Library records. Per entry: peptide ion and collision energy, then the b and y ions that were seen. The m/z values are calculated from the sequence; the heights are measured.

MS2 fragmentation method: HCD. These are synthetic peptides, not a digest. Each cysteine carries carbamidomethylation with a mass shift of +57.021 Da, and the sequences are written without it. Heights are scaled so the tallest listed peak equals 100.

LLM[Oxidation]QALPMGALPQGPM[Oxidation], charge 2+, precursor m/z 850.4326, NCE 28
add_peak(166.053, 23) [y1]
add_peak(227.175, 3) [b2]
add_peak(263.106, 36) [y2]
add_peak(320.127, 39) [y3]
add_peak(448.186, 4) [y4]
add_peak(545.239, 100) [y5]
add_peak(573.307, 11) [b5]
add_peak(658.323, 14) [y6]
add_peak(686.391, 14) [b6]
add_peak(786.381, 5) [y8]
add_peak(914.484, 4) [b8]
add_peak(1014.475, 26) [y10]
add_peak(1042.542, 8) [b10]
add_peak(1155.626, 12) [b11]
add_peak(1437.759, 4) [b14]

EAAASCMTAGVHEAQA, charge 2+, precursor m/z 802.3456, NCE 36
add_peak(201.087, 100) [b2]
add_peak(218.114, 6) [y2]
add_peak(272.124, 67) [b3]
add_peak(289.151, 3) [y3]
add_peak(343.161, 10) [b4]
add_peak(418.193, 4) [y4]
add_peak(430.193, 3) [b5]
add_peak(555.252, 74) [y5]
add_peak(654.321, 6) [y6]
add_peak(711.342, 18) [y7]
add_peak(782.379, 16) [y8]
add_peak(883.427, 20) [y9]
add_peak(1014.467, 11) [y10]
add_peak(1174.498, 10) [y11]
add_peak(1186.498, 4) [b12]
add_peak(1261.530, 11) [y12]
add_peak(1315.541, 3) [b13]
add_peak(1332.567, 5) [y13]

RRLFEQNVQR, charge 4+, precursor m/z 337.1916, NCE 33
add_peak(157.108, 16) [b2^2]
add_peak(175.119, 100) [y1]
add_peak(213.650, 4) [b3^2]
add_peak(287.185, 14) [b4^2]
add_peak(303.178, 61) [y2]
add_peak(351.706, 22) [b5^2]
add_peak(402.246, 18) [y3]
add_peak(415.735, 16) [b6^2]
add_peak(472.757, 16) [b7^2]
add_peak(573.362, 7) [b4]

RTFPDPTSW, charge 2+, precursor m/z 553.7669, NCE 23
add_peak(205.097, 74) [y1]
add_peak(258.156, 2) [b2]
add_peak(292.129, 86) [y2]
add_peak(309.156, 1) [b5^2]
add_peak(357.682, 2) [b6^2]
add_peak(393.177, 2) [y3]
add_peak(405.224, 16) [b3]
add_peak(408.206, 6) [b7^2]
add_peak(451.722, 2) [b8^2]
add_peak(490.230, 22) [y4]
add_peak(502.277, 2) [b4]
add_peak(605.257, 1) [y5]
add_peak(617.304, 51) [b5]
add_peak(702.309, 11) [y6]
add_peak(714.357, 5) [b6]
add_peak(815.405, 86) [b7]
add_peak(849.378, 2) [y7]
add_peak(902.437, 100) [b8]

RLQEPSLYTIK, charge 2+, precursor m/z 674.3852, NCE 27
add_peak(147.113, 65) [y1]
add_peak(260.197, 47) [y2]
add_peak(270.192, 1) [b2]
add_peak(361.245, 36) [y3]
add_peak(398.251, 5) [b3]
add_peak(412.735, 5) [b7^2]
add_peak(494.267, 18) [b8^2]
add_peak(524.308, 15) [y4]
add_peak(527.294, 38) [b4]
add_peak(544.790, 45) [b9^2]
add_peak(601.332, 2) [b10^2]
add_peak(637.392, 3) [y5]
add_peak(711.378, 22) [b6]
add_peak(821.477, 22) [y7]
add_peak(824.462, 82) [b7]
add_peak(950.519, 3) [y8]
add_peak(987.526, 68) [b8]
add_peak(1078.578, 2) [y9]
add_peak(1088.573, 100) [b9]
add_peak(1191.662, 4) [y10]
add_peak(1201.658, 67) [b10]

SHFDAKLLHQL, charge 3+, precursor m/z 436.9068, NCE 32
add_peak(132.102, 8) [y1]
add_peak(225.098, 100) [b2]
add_peak(260.160, 9) [y2]
add_peak(312.197, 1) [y5^2]
add_peak(343.666, 1) [b6^2]
add_peak(372.167, 18) [b3]
add_peak(376.245, 5) [y6^2]
add_peak(397.219, 24) [y3]
add_peak(400.208, 2) [b7^2]
add_peak(411.763, 7) [y7^2]
add_peak(456.751, 1) [b8^2]
add_peak(469.277, 1) [y8^2]
add_peak(487.194, 48) [b4]
add_peak(510.303, 12) [y4]
add_peak(525.280, 11) [b9^2]
add_peak(542.811, 4) [y9^2]
add_peak(558.231, 12) [b5]
add_peak(589.309, 1) [b10^2]
add_peak(623.388, 17) [y5]
add_peak(686.326, 5) [b6]
add_peak(751.482, 3) [y6]
add_peak(799.410, 2) [b7]
add_peak(822.520, 1) [y7]
add_peak(912.494, 1) [b8]
add_peak(937.547, 1) [y8]

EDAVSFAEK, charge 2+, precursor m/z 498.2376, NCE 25
add_peak(147.113, 4) [y1]
add_peak(245.077, 8) [b2]
add_peak(276.155, 4) [y2]
add_peak(291.150, 1) [y5^2]
add_peak(316.114, 6) [b3]
add_peak(340.684, 3) [y6^2]
add_peak(347.193, 9) [y3]
add_peak(376.203, 2) [y7^2]
add_peak(415.182, 1) [b4]
add_peak(433.716, 1) [y8^2]
add_peak(494.261, 13) [y4]
add_peak(502.214, 1) [b5]
add_peak(581.293, 100) [y5]
add_peak(680.361, 17) [y6]
add_peak(751.398, 16) [y7]
add_peak(866.425, 3) [y8]

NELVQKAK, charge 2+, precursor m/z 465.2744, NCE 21
add_peak(147.113, 13) [y1]
add_peak(218.150, 9) [y2]
add_peak(244.093, 77) [b2]
add_peak(343.732, 7) [y6^2]
add_peak(346.245, 6) [y3]
add_peak(357.177, 41) [b3]
add_peak(408.253, 15) [y7^2]
add_peak(456.245, 19) [b4]
add_peak(474.303, 32) [y4]
add_peak(573.372, 63) [y5]
add_peak(584.304, 2) [b5]
add_peak(686.456, 100) [y6]
add_peak(783.436, 16) [b7]
add_peak(815.499, 6) [y7]

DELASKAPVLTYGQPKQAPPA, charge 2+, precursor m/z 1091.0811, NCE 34
add_peak(187.108, 31) [y2]
add_peak(245.077, 29) [b2]
add_peak(284.160, 100) [y3]
add_peak(355.198, 4) [y4]
add_peak(358.161, 31) [b3]
add_peak(429.198, 18) [b4]
add_peak(516.230, 10) [b5]
add_peak(611.351, 2) [y6]
add_peak(644.325, 4) [b6]
add_peak(708.404, 16) [y7]
add_peak(715.362, 28) [b7]
add_peak(893.484, 3) [y9]
add_peak(913.986, 3) [b17^2]
add_peak(949.505, 4) [b18^2]
add_peak(1024.567, 3) [b10]
add_peak(1056.547, 2) [y10]
add_peak(1125.615, 2) [b11]
add_peak(1157.595, 2) [y11]
add_peak(1270.679, 3) [y12]
add_peak(1466.800, 5) [y14]

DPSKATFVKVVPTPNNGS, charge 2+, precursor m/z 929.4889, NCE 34
add_peak(106.050, 1) [y1]
add_peak(213.087, 15) [b2]
add_peak(277.114, 5) [y3]
add_peak(300.119, 16) [b3]
add_peak(391.157, 5) [y4]
add_peak(428.214, 11) [b4]
add_peak(488.210, 100) [y5]
add_peak(499.251, 16) [b5]
add_peak(589.258, 8) [y6]
add_peak(600.299, 7) [b6]
add_peak(635.364, 2) [b12^2]
add_peak(686.310, 43) [y7]
add_peak(747.367, 8) [b7]
add_peak(785.379, 15) [y8]
add_peak(791.435, 2) [b15^2]
add_peak(846.436, 14) [b8]
add_peak(871.975, 3) [y17^2]
add_peak(974.531, 4) [b9]
add_peak(1012.542, 7) [y10]
add_peak(1073.599, 10) [b10]
add_peak(1111.611, 7) [y11]
add_peak(1172.667, 16) [b11]
add_peak(1258.679, 4) [y12]
add_peak(1359.727, 8) [y13]
add_peak(1370.768, 6) [b13]
add_peak(1430.764, 6) [y14]
add_peak(1645.891, 2) [y16]

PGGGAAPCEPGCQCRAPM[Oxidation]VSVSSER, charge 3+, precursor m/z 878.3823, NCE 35
add_peak(155.081, 16) [b2]
add_peak(175.119, 33) [y1]
add_peak(212.103, 24) [b3]
add_peak(269.124, 44) [b4]
add_peak(304.162, 6) [y2]
add_peak(340.162, 86) [b5]
add_peak(411.199, 64) [b6]
add_peak(478.226, 5) [y4]
add_peak(508.251, 6) [b7]
add_peak(577.294, 5) [y5]
add_peak(664.326, 6) [y6]
add_peak(697.829, 6) [y12^2]
add_peak(761.859, 6) [y13^2]
add_peak(763.394, 7) [y7]
add_peak(797.325, 9) [b9]
add_peak(870.385, 7) [y15^2]
add_peak(918.911, 60) [y16^2]
add_peak(983.432, 8) [y17^2]
add_peak(1007.483, 7) [y9]
add_peak(1063.448, 20) [y18^2]
add_peak(1111.974, 100) [y19^2]
add_peak(1147.493, 12) [y20^2]